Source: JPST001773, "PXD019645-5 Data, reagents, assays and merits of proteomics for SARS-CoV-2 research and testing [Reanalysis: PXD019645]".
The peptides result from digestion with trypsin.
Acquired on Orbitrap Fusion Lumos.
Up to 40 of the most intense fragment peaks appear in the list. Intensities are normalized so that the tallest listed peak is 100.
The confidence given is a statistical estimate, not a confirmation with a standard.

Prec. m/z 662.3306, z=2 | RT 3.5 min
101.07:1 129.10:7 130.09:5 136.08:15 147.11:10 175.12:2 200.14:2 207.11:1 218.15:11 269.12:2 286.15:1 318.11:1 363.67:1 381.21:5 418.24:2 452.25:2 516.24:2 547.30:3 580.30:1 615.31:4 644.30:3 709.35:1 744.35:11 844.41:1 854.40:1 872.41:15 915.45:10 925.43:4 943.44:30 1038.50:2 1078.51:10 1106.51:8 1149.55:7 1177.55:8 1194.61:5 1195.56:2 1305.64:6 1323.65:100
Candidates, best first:
1. ERTEVEQAYAK (confidence 99%)
Formula: C56H90N16O21; Theoretical neutral mass: 1322.6466 Da; Mass error: +0.0 ppm; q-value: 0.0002; Order not shown by the fragments: T3-E4
Fragment assignments: 101.07 [imm(Q)], 129.10 [y1-H2O], 130.09 [y1-NH3], 136.08 [imm(Y)], 147.11 [y1], 200.14 [y2-H2O], 218.15 [y2], 269.12 [b2-NH3], 286.15 [b2], 363.67 [b6-H2O 2+], 381.21 [y3], 452.25 [y4], 516.24 [b4], 580.30 [y5], 615.31 [b5], 709.35 [y6], 744.35 [b6], 854.40 [b7-H2O], 872.41 [b7], 915.45 [a8], 925.43 [b8-H2O], 943.44 [b8], 1038.50 [y9], 1078.51 [a9], 1106.51 [b9], 1149.55 [a10], 1177.55 [b10], 1194.61 [y10], 1323.65 [precursor]